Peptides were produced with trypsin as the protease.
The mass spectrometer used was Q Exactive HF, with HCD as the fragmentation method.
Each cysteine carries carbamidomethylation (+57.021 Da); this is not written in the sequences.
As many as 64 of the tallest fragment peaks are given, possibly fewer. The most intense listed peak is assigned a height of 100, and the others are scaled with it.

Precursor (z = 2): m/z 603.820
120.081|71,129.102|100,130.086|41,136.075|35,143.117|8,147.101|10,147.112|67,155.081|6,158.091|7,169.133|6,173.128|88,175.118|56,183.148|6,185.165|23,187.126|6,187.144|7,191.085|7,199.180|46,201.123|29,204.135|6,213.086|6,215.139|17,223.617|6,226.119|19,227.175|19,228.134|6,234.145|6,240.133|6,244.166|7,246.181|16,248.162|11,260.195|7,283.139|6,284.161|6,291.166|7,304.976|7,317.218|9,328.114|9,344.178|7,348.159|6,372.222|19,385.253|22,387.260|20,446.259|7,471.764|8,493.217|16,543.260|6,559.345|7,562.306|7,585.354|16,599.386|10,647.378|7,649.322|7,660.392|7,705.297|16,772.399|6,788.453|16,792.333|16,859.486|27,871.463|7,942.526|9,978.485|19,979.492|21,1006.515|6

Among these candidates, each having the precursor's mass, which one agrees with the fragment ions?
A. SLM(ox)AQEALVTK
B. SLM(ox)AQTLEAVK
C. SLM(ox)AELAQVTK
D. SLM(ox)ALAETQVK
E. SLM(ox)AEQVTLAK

Final answer: B, SLM(ox)AQTLEAVK. Count of matched b and y ions: 8 for A, 11 for B, 7 for C, 7 for D and 6 for E.

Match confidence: 99%
Fragment assignments: 147.112 is y1 +K, 246.181 is y2 +V, 317.218 is y3 +A, 446.259 is y4 +E, 559.345 is y5 +L, 660.392 is y6 +T, 788.453 is y7 +Q, 859.486 is y8 +A, 1006.515 is y9 +M(ox), 201.123 is b2 +SL, 348.159 is b3 +M(ox), 129.102 is y1-H2O, 130.086 is y1-NH3, 942.526 is y9-CH4SO, 284.161 is b3-CH4SO, 173.128 is a2, 344.178 is internal TLE